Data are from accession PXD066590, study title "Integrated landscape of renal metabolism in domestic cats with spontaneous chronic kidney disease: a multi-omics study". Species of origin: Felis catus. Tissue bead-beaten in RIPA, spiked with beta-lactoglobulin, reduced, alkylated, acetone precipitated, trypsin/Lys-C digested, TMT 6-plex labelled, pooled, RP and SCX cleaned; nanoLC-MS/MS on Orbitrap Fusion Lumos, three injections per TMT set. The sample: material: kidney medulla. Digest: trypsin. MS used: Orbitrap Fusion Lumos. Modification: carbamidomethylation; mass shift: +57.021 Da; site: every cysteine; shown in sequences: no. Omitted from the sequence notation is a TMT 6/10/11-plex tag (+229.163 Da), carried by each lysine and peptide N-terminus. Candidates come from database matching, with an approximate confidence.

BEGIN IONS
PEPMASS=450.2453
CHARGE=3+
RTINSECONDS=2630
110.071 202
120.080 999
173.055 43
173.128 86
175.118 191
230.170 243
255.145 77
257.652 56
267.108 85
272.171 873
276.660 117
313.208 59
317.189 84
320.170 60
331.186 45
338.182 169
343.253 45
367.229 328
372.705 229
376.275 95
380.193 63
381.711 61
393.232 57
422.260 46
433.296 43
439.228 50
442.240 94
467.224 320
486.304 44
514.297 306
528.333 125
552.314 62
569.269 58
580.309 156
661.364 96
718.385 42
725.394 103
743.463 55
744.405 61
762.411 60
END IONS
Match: HFFTVTDPR (prob. 0.99)
Chemical formula: C60[13C]4H94N15[15N]O16
Theoretical neutral mass: 1347.7138 Da
Precursor error: +0.2 ppm
Intensity explained: 65%
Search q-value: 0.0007
Observed mass: 1347.714 Da
Stretches of unproven order: V5-D7
Fragment ions:
175.118: y1 +R
272.171: y2 +P
367.229: b1 +H
514.297: b2 +F
257.652: b2^2
661.364: b3 +F
331.186: b3^2
762.411: b4 +T
381.711: b4^2
255.145: y2-NH3
744.405: b4-H2O
372.705: b4-H2O^2
486.304: a2
110.071: imm H
120.080: imm F
230.170: intact tag